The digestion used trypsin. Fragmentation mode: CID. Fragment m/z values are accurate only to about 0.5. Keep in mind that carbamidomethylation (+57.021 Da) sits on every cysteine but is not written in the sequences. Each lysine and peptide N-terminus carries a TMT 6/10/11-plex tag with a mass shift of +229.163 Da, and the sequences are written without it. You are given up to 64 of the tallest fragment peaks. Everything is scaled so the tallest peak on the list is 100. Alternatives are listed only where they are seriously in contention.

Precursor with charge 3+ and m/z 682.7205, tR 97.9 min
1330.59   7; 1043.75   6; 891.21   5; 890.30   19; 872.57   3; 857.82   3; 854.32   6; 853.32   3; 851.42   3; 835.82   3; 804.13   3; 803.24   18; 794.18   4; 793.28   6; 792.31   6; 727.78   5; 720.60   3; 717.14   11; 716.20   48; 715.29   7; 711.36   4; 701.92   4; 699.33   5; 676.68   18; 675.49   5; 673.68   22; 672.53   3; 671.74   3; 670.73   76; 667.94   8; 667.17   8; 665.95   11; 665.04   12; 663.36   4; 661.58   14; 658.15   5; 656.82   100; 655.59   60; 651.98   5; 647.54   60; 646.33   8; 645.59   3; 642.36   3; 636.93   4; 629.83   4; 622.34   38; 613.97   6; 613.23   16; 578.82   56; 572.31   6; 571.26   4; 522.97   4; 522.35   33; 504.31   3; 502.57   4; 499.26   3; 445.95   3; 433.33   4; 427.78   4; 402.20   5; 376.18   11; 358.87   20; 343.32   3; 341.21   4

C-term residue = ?
K, lysine.

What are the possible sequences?
GVISLSQELSSPDQK, firm

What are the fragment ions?
- y4++, 358.87
- y1, 376.18
- b3, 499.26
- y2, 504.31
- b8++, 522.35
- b9++, 578.82
- b10-H2O++, 613.23
- b10++, 622.34
- b11-H2O++, 656.82
- precursor-H2O+++, 676.68
- b5, 699.33
- y4, 716.20
- y4 isotope, 717.14
- y5, 803.24
- y5 isotope, 804.13
- b14++, 835.82
- y6, 890.30
- y6 isotope, 891.21
- b11, 1330.59

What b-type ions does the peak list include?
b3, b5, b8, b9, b10, b11 and b14.

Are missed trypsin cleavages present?
None were missed.

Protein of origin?
AP-4 complex subunit mu-1 (Ap4m1, Q9JKC7), residues 339 to 353.